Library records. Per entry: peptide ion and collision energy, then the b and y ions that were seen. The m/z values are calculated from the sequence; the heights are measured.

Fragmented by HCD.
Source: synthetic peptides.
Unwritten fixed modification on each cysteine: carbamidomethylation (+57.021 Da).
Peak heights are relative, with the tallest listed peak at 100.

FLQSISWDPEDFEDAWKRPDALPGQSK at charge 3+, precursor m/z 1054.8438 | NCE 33
147.113: 6 "y1"; 234.145: 6 "y2"; 261.160: 27 "b2"; 362.203: 5 "y3"; 389.218: 20 "b3"
419.225: 9 "y4"; 476.250: 15 "b4"; 516.278: 92 "y5"; 700.399: 15 "y7"; 727.399: 10 "y13^2"
912.479: 13 "y9"; 922.968: 19 "y16^2"; 977.473: 9 "b8"; 980.482: 17 "y17^2"; 1068.580: 17 "y10"
1093.529: 100 "y19^2"; 1151.043: 13 "y20^2"; 1196.675: 12 "y11"; 1244.082: 5 "y21^2"; 1287.598: 19 "y22^2"
1382.754: 12 "y12"; 1453.791: 13 "y13"; 1568.818: 7 "y14"

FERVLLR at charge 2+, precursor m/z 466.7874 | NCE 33
175.119: 100 "y1"; 266.648: 2 "b4^2"; 277.118: 16 "b2"; 288.203: 12 "y2"; 328.732: 45 "y5^2"
393.253: 8 "y6^2"; 401.287: 19 "y3"; 433.219: 16 "b3"; 500.355: 39 "y4"; 532.288: 12 "b4"
645.372: 45 "b5"; 758.456: 41 "b6"

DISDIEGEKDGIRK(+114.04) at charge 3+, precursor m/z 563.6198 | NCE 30
229.118: 8 "b2"; 261.156: 2 "y1"; 316.150: 3 "b3"; 417.257: 1 "y2"; 508.778: 6 "y8^2"
573.299: 6 "y9^2"; 587.362: 5 "y4"; 629.841: 13 "y10^2"; 687.355: 10 "y11^2"; 702.389: 7 "y5"
730.871: 100 "y12^2"; 830.484: 3 "y6"; 959.527: 1 "y7"; 1016.548: 5 "y8"; 1145.591: 2 "y9"

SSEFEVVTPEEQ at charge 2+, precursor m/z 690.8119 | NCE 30
147.076: 81 "y1"; 175.071: 4 "b2"; 276.119: 28 "y2"; 304.114: 9 "b3"; 405.162: 4 "y3"
451.182: 7 "b4"; 502.214: 100 "y4"; 580.225: 17 "b5"; 603.262: 71 "y5"; 679.293: 22 "b6"
702.330: 3 "y6"; 778.362: 6 "b7"; 801.399: 4 "y7"; 879.409: 5 "b8"

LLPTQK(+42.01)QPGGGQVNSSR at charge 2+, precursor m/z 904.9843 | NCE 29
175.119: 2 "y1"; 227.175: 3 "b2"; 262.151: 2 "y2"; 349.183: 3 "y3"; 463.226: 5 "y4"
479.739: 2 "y10^2"; 553.334: 1 "b5"; 562.294: 3 "y5"; 690.353: 1 "y6"; 692.850: 2 "y13^2"
723.440: 4 "b6"; 747.374: 2 "y7"; 791.900: 66 "y15^2"; 804.396: 3 "y8"; 848.442: 5 "y16^2"
851.499: 5 "b7"; 861.417: 5 "y9"; 958.470: 100 "y10"; 1086.529: 23 "y11"; 1256.634: 13 "y12"
1384.693: 3 "y13"; 1485.740: 3 "y14"; 1582.793: 7 "y15"

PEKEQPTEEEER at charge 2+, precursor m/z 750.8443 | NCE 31
175.119: 7 "y1"; 227.103: 18 "b2"; 304.162: 14 "y2"; 355.198: 16 "b3"; 433.204: 4 "y3"
484.240: 25 "b4"; 509.228: 1 "y8^2"; 562.247: 7 "y4"; 612.299: 31 "b5"; 637.797: 56 "y10^2"
691.289: 3 "y5"; 702.318: 14 "y11^2"; 709.352: 1 "b6"; 792.337: 5 "y6"; 889.390: 100 "y7"
939.442: 2 "b8"; 1017.448: 33 "y8"; 1068.484: 2 "b9"; 1146.491: 38 "y9"; 1197.527: 4 "b10"
1274.586: 12 "y10"; 1326.570: 2 "b11"; 1403.629: 2 "y11"

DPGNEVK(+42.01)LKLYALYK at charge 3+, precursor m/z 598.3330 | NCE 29
147.113: 13 "y1"; 213.087: 19 "b2"; 270.108: 7 "b3"; 310.176: 13 "y2"; 384.151: 6 "b4"
423.260: 3 "y3"; 449.773: 4 "y7^2"; 494.297: 7 "y4"; 506.315: 4 "y8^2"; 513.194: 2 "b5"
591.368: 25 "y9^2"; 612.262: 1 "b6"; 640.902: 35 "y10^2"; 657.361: 8 "y5"; 705.424: 20 "y11^2"
762.445: 39 "y12^2"; 770.445: 12 "y6"; 790.956: 100 "y13^2"; 839.482: 4 "y14^2"; 895.452: 3 "b8"
898.540: 7 "y7"; 1011.624: 6 "y8"; 1181.729: 4 "y9"

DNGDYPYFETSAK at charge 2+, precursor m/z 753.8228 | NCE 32
147.113: 8 "y1"; 230.077: 26 "b2"; 287.099: 10 "b3"; 305.182: 7 "y3"; 402.126: 19 "b4"
406.230: 16 "y4"; 471.732: 9 "y8^2"; 535.272: 9 "y5"; 553.264: 3 "y9^2"; 682.341: 19 "y6"
845.404: 15 "y7"; 942.457: 100 "y8"; 1105.520: 20 "y9"; 1220.547: 7 "y10"; 1277.568: 11 "y11"